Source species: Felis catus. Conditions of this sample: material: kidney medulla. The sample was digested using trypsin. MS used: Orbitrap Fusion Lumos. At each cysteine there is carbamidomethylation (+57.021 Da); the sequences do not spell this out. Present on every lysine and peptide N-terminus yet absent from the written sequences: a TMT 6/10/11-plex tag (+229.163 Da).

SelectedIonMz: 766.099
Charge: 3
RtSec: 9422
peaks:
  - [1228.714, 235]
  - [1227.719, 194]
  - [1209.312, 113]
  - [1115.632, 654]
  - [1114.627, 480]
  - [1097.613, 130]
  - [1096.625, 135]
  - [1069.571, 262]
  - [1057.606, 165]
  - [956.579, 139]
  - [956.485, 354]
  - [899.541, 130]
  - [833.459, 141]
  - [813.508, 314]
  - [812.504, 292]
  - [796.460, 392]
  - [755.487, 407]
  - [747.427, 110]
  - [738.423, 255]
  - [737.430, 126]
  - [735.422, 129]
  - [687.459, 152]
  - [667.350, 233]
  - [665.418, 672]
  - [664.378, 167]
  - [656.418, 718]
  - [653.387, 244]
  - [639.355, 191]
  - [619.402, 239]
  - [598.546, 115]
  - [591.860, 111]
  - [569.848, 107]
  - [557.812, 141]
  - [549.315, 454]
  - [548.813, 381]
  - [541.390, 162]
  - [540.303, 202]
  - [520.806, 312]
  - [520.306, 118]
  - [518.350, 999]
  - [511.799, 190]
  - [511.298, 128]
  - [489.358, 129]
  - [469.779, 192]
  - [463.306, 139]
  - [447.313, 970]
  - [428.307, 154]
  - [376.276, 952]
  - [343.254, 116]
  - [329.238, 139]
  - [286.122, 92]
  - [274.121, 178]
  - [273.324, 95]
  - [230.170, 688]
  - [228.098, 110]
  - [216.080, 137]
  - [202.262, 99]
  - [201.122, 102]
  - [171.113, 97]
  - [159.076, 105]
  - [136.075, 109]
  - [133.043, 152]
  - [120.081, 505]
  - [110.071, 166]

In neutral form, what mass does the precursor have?
Subtract 1.00728 from the m/z and multiply the result by 3: 2295.275 Da.

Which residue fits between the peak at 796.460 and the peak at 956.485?
Observed difference: 160.025. Matching residue: cysteine (C) with carbamidomethylation. Residue mass: 160.031.

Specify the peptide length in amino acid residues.
The peptide is 18 residues long.

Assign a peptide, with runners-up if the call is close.
VVLDVGSGTGILCMFAAK
Reliability: 99%
Next best: none in contention

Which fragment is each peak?
120.08 → immonium F
133.04 → immonium C(cam)
159.08 → int GT
171.11 → int GI
230.17 → cleaved tag
274.12 → int LC
329.24 → b1
376.28 → y1
428.31 → b2
447.31 → y2
518.35 → y3
541.39 → b3
656.42 → b4
665.42 → y4
755.49 → b5
796.46 → y5
812.50 → b6
899.54 → b7
956.49 → y6
1057.61 → b9
1069.57 → y7
1096.63 → b10-H2O
1114.63 → b10
1115.63 → b10+i
1227.72 → b11
1228.71 → b11+i